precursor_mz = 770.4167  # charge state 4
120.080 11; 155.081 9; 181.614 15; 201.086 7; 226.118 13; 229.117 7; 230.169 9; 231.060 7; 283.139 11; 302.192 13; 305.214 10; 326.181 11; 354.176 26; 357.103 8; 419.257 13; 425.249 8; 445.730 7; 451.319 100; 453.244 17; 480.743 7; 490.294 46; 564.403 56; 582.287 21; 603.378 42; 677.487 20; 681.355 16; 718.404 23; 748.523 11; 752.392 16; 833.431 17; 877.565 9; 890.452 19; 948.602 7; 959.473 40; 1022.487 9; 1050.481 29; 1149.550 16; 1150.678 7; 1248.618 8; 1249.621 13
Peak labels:
ion	m/z
y1 +K[TMTpro]	451.32
y2 +I	564.40
y3 +L	677.49
y4 +A	748.52
y5 +E	877.57
y6 +A	948.60
y8 +AM	1150.68
b1 +[TMTpro]-N	419.26
b2 +A	490.29
b3 +I	603.38
b4 +D	718.40
b5 +D	833.43
b6 +G	890.45
b7 +C[Carbamidomethyl]	1050.48
b8 +V	1149.55
b9 +V	1248.62
a7	1022.49
int PG	155.08
int AE	201.09
int PGA	226.12
int ID	229.12
int DD	231.06
int PGAG	283.14
int PGAGA	354.18
int PGAGAV	453.24
whole tag	305.21
Proposed peptide: [TMTpro]-NAIDDGC[Carbamidomethyl]VVPGAGAVEVAMAEALIK[TMTpro]
Assignment confidence: very high, 99%
PTMs: a TMTpro tag on the N-terminus, carbamidomethylation on C7 and a TMTpro tag on K25; Formula: C121[13C]14H226N30[15N]4O42S2; Precursor mass error: -0.3 ppm; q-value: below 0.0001; Protein: T-complex protein 1 subunit zeta (CCT6A, P40227); Position in protein: 400-424; Neutral mass: 3077.638 Da; Residues the ladder does not order: P10-V17, A18-M19

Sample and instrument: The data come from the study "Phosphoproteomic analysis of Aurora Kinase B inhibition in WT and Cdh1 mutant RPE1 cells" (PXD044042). The sample derives from Homo sapiens. Urea lysis, reduction/alkylation, LysC/trypsin digestion, TMT16 labelling, pooling, Fe-NTA phosphopeptide enrichment, StageTip desalting; hrMS2 on Orbitrap Eclipse (flow-through fractionated by basic reverse phase for RTS-SPS-MS3). Recorded for this sample: strain: RPE1; material: cells; tmt mix: wild type and Cdh1 mutant, barasertib and untreated. Proteins were subjected to digestion with trypsin. Mass spectrometer: Orbitrap Eclipse. Fragmentation method: HCD.